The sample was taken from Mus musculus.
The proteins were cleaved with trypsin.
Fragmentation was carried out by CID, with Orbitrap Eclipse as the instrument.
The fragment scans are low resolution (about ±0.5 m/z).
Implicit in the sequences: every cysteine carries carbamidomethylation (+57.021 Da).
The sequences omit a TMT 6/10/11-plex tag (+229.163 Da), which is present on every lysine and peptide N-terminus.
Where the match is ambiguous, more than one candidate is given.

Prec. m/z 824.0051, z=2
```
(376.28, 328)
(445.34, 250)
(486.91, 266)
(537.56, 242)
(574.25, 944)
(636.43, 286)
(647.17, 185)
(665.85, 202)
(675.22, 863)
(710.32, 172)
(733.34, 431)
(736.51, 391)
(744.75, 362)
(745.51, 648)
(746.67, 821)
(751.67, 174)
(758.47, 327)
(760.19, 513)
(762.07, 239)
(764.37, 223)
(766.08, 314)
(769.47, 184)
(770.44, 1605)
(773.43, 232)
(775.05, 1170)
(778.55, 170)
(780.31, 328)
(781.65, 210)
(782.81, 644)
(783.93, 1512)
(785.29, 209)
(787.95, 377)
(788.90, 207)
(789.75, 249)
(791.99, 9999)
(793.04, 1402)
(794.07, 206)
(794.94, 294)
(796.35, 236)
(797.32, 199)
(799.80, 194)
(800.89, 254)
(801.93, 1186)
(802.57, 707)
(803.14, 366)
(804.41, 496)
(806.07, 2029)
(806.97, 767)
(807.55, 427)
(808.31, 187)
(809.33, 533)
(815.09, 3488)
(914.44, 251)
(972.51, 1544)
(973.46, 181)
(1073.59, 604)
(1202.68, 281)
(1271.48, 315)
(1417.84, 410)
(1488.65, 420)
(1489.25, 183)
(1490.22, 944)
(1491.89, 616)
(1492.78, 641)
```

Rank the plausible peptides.
1. SQETPAAKK: confident

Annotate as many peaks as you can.
y1 376.28, y2 733.34, y3 804.41, y5 972.51, y5²⁺ 486.91, y6 1073.59, y7 1202.68, y8²⁺ 665.85, b3 574.25, b4 675.22, b7 914.44, b8 1271.48, precursor-H2O²⁺ 815.09, y5 13C 973.46

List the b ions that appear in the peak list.
b3, b4, b7 and b8.